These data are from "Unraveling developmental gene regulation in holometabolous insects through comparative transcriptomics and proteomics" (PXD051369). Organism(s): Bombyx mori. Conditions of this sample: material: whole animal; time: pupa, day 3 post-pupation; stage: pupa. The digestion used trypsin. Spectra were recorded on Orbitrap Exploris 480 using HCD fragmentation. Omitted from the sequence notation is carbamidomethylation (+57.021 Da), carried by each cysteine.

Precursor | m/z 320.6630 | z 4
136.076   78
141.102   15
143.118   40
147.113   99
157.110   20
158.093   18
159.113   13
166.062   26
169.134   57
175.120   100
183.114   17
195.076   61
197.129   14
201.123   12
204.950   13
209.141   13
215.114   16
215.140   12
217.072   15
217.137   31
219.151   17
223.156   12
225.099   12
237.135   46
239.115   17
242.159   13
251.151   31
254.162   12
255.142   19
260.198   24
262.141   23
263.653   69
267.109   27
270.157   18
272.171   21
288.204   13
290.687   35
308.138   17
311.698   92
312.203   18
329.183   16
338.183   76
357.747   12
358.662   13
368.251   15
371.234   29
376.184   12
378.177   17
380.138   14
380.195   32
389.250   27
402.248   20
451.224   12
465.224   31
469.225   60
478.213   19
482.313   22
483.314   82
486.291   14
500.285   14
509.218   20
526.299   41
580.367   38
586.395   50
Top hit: VHVDITHSEDK (90%)
Calculated mass: 1278.6204 Da
Mass error: +1.9 ppm
Matched intensity: 13%
Bond coverage: 7 of 10
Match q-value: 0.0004
Source protein: K Homology domain-containing protein (A0A8R2QUL6)
Location: 392-402
Species: Bombyx mori
Measured neutral mass: 1278.623 Da
Order not fixed by the main ion series: V1-H2, V3-D4, S8-E9
Ion assignments: 147.113 [y(1)+], 237.135 [b(2)+], 262.141 [y(2)+], 478.213 [y(4)+], 308.138 [y(5)++], 358.662 [y(6)++], 209.141 [a(2)+], 451.224 [b(4)+]